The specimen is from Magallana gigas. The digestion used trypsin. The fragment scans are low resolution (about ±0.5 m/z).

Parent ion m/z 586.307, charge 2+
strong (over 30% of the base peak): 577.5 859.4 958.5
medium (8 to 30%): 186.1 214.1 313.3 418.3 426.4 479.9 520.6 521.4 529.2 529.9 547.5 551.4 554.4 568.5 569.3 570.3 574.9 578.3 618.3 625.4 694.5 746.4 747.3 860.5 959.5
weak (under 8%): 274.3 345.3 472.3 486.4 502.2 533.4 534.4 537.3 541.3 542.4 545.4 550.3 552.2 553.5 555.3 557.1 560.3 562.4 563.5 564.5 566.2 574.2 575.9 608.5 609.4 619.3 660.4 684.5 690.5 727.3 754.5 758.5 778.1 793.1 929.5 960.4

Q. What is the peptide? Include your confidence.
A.
1. NVVLQAENER (secure, 99%)

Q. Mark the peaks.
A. a2 at 186.1 | b2 at 214.1 | b3 at 313.3 | y3 at 418.3 | b4 at 426.4 | y8++ at 479.9 | b5-NH3 at 537.3 | b5 at 554.4 | parent-H2O++ at 577.5 | y5 at 618.3 | y5 M+1 at 619.3 | b6 at 625.4 | y6 at 746.4 | y6 M+1 at 747.3 | b7 at 754.5 | y7 at 859.4 | y7 M+1 at 860.5 | y8 at 958.5 | y8 M+1 at 959.5

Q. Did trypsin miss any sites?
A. No missed cleavages.

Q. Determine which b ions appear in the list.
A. b2, b3, b4, b5, b6 and b7.

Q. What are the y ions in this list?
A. y3, y5, y6, y7 and y8.